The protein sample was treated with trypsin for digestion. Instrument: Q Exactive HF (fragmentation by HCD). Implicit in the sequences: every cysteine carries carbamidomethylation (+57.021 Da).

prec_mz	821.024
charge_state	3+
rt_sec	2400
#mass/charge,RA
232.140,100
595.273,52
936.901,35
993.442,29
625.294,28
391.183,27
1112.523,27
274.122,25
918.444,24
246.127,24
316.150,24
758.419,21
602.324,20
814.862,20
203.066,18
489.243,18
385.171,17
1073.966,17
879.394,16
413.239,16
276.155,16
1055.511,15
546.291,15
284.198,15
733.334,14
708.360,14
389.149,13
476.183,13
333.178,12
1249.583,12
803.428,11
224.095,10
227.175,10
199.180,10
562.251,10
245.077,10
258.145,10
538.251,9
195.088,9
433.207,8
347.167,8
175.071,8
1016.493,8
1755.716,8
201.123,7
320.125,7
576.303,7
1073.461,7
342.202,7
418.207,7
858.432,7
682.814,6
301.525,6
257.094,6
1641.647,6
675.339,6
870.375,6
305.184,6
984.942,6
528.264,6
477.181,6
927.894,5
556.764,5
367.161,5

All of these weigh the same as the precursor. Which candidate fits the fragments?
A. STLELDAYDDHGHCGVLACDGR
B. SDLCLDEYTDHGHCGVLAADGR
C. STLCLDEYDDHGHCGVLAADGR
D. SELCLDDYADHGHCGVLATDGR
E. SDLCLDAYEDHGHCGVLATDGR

Answer: B

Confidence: near certain
Peaks accounted for: y2 232.140, y3 347.167, y4 418.207, y5 489.243, y6 602.324, y8 758.419, y9 918.444, y10 1055.511, y10 2+ 528.264, y11 1112.523, y11 2+ 556.764, y12 1249.583, y12 2+ 625.294, y13 2+ 682.814, y14 2+ 733.334, y15 2+ 814.862, y16 2+ 879.394, y17 2+ 936.901, y18 2+ 993.442, y19 2+ 1073.461, b2 203.066, b3 316.150, b4 476.183, y7-H2O 2+ 342.202, y16-H2O 2+ 870.375, y17-H2O 2+ 927.894, y18-NH3 2+ 984.942, a2 175.071, internal HG 195.088, internal DE 245.077, internal LC-CO 246.127, internal LC 274.122, internal VLA 284.198, internal DLC 389.149, y19 2+ isotope 1073.966